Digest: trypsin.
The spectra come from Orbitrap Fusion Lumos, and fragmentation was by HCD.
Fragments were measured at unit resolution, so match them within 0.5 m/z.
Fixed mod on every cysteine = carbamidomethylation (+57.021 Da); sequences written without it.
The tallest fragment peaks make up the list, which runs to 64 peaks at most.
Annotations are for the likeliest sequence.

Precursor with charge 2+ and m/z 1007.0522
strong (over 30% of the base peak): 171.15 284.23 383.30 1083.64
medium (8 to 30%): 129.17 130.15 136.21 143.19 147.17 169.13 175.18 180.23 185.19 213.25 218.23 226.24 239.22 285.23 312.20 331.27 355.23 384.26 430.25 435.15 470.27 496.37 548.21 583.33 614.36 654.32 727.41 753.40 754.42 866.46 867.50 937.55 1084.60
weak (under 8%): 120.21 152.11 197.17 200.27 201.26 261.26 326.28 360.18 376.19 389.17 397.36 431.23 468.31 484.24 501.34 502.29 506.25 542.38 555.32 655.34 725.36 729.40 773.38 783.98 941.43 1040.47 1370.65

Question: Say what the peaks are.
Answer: b3 at 284.23, b4 at 383.30, b2 at 171.15, y10 at 1083.64, y1-H2O at 129.17, y2 at 218.23, y3 at 331.27, a4 at 355.23, y10 13C at 1084.60, y1 at 147.17, a2 at 143.19, b5 at 496.37, b4 13C at 384.26, y4 at 430.25, y6 at 614.36, y5 at 501.34, y10++ at 542.38, a5 at 468.31, y2-H2O at 200.27, y7 at 729.40, y13 at 1370.65

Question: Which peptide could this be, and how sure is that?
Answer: AVIVIM[Oxidation]GDDPKEDLAVLAK - 0.99

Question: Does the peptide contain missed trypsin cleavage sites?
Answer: After K11; 1 in total.